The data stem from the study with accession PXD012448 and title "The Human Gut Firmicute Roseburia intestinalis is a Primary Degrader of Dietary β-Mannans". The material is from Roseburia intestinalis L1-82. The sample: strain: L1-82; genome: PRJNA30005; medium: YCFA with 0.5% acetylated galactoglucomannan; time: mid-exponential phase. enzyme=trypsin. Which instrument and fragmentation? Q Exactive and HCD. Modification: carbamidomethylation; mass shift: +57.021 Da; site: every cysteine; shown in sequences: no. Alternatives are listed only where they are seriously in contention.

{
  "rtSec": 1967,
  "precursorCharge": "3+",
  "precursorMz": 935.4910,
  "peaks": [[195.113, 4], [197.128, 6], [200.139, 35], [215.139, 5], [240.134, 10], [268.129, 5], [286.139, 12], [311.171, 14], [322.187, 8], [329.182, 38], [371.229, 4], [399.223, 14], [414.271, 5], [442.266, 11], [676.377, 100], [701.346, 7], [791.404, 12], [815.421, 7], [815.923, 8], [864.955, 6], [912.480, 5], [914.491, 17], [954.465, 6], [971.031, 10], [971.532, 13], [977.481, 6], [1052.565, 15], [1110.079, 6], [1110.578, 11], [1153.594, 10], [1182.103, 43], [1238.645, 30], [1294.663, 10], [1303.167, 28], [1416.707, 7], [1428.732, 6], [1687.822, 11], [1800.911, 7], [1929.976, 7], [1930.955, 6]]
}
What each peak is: y6 at 676.377, y7 +D at 791.404, y13 at 1416.707, y15 2+ +GR at 815.421, y16 2+ +V at 864.955, y18 2+ +IV at 971.031, y19 2+ +Y at 1052.565, y20 2+ +D at 1110.079, y21 2+ +S at 1153.594, y22 2+ +G at 1182.103, y23 2+ +L at 1238.645, y24 2+ +E at 1303.167, b2 +AK at 200.139, b3 +E at 329.182, b4 +L at 442.266, b7 +GSD at 701.346, y24-NH3 2+ at 1294.663, b3-H2O at 311.171, a4 at 414.271, int PV at 197.128, int IT at 215.139, int KEL at 371.229, y15 2+ M+1 at 815.923, y18 2+ M+1 at 971.532, y20 2+ M+1 at 1110.578
First choice: AKELGSDYIVVGRPITQADDPVAAYR
P(correct): 0.99
Other candidates: -
Chemical formula: C124H198N34O40 | Explained intensity: 78% | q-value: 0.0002 | From protein: Orotidine 5'-phosphate decarboxylase (pyrF, C7GD17) | Neutral mass: 2803.451 Da